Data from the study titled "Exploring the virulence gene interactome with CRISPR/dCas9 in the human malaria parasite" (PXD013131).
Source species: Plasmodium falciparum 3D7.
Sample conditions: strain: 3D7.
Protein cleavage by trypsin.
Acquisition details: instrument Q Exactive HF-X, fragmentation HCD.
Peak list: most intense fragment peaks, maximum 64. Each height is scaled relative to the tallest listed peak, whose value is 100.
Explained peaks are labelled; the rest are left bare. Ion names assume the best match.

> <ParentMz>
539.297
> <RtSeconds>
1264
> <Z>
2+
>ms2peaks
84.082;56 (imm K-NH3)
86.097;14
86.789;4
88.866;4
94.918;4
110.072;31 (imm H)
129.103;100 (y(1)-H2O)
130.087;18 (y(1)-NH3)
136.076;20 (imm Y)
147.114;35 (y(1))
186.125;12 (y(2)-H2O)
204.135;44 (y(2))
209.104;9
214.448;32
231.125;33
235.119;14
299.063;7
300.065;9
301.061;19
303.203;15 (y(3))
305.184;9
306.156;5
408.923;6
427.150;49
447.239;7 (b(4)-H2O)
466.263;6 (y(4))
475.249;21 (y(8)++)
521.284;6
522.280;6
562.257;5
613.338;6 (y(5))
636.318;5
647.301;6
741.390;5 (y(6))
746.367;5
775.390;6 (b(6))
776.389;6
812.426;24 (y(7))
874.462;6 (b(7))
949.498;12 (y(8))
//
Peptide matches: {"KHAQFYVGK": "99%"}
Calculated mass: 1076.5767 Da; Explained intensity: 62%; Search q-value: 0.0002; Protein match: 60S ribosomal protein L35ae, putative (PF3D7_1142600, Q8IHT9); Taxon: Plasmodium falciparum; Precursor neutral mass: 1076.579 Da